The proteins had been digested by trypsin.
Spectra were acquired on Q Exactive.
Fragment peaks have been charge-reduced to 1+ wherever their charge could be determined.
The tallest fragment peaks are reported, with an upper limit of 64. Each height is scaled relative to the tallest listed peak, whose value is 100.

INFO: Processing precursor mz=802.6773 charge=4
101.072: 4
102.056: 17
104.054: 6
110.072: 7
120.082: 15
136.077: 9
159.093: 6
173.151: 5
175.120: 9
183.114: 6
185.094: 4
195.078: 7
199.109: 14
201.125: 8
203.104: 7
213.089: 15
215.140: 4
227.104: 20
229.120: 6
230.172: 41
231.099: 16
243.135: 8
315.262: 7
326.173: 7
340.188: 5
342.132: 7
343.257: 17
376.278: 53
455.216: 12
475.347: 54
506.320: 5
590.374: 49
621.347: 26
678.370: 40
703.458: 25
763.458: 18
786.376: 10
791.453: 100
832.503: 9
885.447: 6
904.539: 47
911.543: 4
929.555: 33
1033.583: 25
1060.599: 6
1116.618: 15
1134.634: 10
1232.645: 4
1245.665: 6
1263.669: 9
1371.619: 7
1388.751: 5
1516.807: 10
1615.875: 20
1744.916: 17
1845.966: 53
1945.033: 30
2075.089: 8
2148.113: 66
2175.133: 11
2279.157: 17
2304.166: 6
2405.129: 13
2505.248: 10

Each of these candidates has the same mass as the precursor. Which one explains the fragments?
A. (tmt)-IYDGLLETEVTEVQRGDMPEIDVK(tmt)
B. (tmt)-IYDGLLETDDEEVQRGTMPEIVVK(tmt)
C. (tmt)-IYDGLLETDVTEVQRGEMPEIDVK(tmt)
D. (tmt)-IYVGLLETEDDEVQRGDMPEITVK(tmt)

Candidate A. b and y ions that find a matching peak: 28 for A, 12 for B, 20 for C and 5 for D.

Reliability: near certain, 99%
Explained peaks: 791.453: b5 | 2148.113: b17 | 475.347: y2 | 376.278: y1 | 1845.966: y14 | 590.374: y3 | 904.539: b6 | 230.172: cleaved tag | 678.370: b4 | 929.555: y6 | 1945.033: y15 | 621.347: b3 | 1033.583: b7 | 703.458: y4 | 1615.875: y12 | 227.104: int. PE | 763.458: a5 | 102.056: imm(E) | 2279.157: b18 | 343.257: b1 | 1744.916: y13 | 231.099: int. ET | 213.089: int. ET-18 | 1116.618: b8-18 | 199.109: int. PE-28 | 455.216: int. PEID | 2175.133: y17 | 1134.634: b8 | 2505.248: b20 | 1516.807: y11 | 136.077: imm(Y) | 1263.669: b9 | 832.503: y5 | 243.135: int. LE | 201.125: int. VT | 203.104: int. ET-28 | 315.262: a1 | 229.120: int. EV | 1245.665: b9-18 | 1060.599: y7 | 104.054: imm(M) | 2304.166: y18 | 183.114: int. VT-18 | 1388.751: y10 | 506.320: b2 | 340.188: int. PEI | 911.543: y6-18 | 101.072: imm(Q) | 1232.645: y9 | 215.140: int. LE-28